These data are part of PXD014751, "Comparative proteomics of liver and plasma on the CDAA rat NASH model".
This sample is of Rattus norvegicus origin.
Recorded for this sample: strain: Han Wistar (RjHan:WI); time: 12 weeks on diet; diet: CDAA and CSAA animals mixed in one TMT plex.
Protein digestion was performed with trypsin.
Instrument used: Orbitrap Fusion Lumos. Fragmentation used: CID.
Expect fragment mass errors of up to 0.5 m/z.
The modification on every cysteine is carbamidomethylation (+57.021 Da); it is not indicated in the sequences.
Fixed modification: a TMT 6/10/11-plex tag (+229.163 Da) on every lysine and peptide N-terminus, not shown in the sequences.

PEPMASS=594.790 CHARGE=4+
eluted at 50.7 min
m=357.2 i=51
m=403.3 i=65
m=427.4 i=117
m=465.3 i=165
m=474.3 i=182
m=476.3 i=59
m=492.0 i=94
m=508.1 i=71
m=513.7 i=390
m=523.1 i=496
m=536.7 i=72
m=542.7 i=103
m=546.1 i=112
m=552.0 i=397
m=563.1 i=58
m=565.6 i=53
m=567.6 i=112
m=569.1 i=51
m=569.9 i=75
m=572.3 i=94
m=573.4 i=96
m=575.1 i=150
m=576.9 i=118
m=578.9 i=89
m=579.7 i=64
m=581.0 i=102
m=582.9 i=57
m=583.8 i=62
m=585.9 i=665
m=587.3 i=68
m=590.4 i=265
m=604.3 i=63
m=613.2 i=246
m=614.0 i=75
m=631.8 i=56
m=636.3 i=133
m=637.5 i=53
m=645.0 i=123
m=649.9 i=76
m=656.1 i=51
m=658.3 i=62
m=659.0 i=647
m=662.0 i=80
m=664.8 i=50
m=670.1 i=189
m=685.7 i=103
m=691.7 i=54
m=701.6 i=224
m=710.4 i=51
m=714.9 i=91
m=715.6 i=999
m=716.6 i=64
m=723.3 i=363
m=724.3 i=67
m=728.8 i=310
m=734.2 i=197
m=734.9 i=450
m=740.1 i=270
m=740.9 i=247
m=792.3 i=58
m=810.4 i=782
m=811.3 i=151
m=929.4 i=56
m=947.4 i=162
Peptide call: HKEESSCIHSSCTAER (confidence 99%)
Theoretical neutral mass: 2375.1364 Da
Explained intensity: 50%
Backbone bonds with an ion: 10 of 15
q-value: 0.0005
Cleavage: one end was not made by the enzyme
Identified fragments:
* 357.2 = y3-H2O
* 427.4 = b3²⁺
* 474.3 = y8²⁺
* 476.3 = y4
* 492.0 = b4²⁺
* 523.1 = b9³⁺
* 552.0 = b10³⁺ or y14³⁺
* 578.9 = b6²⁺
* 590.4 = precursor-H2O⁴⁺
* 636.3 = y5
* 637.5 = y5 iso1
* 659.0 = b7²⁺
* 715.6 = b8²⁺
* 723.3 = y6
* 734.9 = b15³⁺
* 792.3 = y7-H2O
* 810.4 = y7
* 811.3 = y7 iso1
* 947.4 = y8